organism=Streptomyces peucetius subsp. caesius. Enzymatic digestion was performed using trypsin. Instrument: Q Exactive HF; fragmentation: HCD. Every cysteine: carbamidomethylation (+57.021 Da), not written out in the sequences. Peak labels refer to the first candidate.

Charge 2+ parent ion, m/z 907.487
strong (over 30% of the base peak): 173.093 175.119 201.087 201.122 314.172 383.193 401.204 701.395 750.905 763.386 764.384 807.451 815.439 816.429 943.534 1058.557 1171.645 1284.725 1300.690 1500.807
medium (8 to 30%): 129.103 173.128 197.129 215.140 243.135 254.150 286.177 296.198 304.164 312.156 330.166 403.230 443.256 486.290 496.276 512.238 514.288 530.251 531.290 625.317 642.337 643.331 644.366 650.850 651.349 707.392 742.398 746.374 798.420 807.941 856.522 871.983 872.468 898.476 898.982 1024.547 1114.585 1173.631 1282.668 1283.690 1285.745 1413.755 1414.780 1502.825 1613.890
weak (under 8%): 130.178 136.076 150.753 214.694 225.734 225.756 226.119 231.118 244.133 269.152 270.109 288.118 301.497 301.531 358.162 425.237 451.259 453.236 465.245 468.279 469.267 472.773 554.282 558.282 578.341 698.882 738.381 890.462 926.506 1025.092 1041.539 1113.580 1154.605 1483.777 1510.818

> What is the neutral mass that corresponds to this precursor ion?
1812.959 Da, calculated as (m/z − 1.00728) × 2.

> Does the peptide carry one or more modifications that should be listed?
Modifications to report: none.

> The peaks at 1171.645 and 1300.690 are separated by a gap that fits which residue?
Difference 129.045, in line with glutamate (E) (residue mass 129.043).

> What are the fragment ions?
173.09 a2; 173.13 int. IS-CO; 175.12 y1; 201.09 b2; 201.12 int. IS; 215.14 int. EI-CO; 243.14 int. EI; 286.18 a3; 304.16 y2; 312.16 int. EIS-H2O; 314.17 b3; 330.17 int. EIS; 358.16 int. ELD; 383.19 b4-H2O; 401.20 b4; 403.23 y3; 486.29 a5; 496.28 b5-H2O; 514.29 b5; 531.29 y4; 625.32 b6-H2O; 643.33 b6; 650.85 y11 2+; 651.35 y11 2+ 13C; 698.88 y12-NH3 2+; 701.40 y6; 707.39 y12 2+; 742.40 y13-NH3 2+; 750.91 y13 2+; 807.45 y14 2+; 815.44 y7; 898.48 precursor-H2O 2+; 898.98 precursor-NH3 2+; 926.51 y8-NH3; 943.53 y8; 1041.54 y9-NH3; 1058.56 y9; 1113.58 b10; 1114.59 b10 13C; 1171.65 y10; 1282.67 y11-H2O; 1283.69 b12; 1300.69 y11; 1483.78 y13-NH3; 1500.81 y13; 1510.82 b14; 1613.89 y14

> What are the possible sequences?
  AEISLELDKNGLQVER - 0.99

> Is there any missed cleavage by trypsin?
1 left uncut: after K9.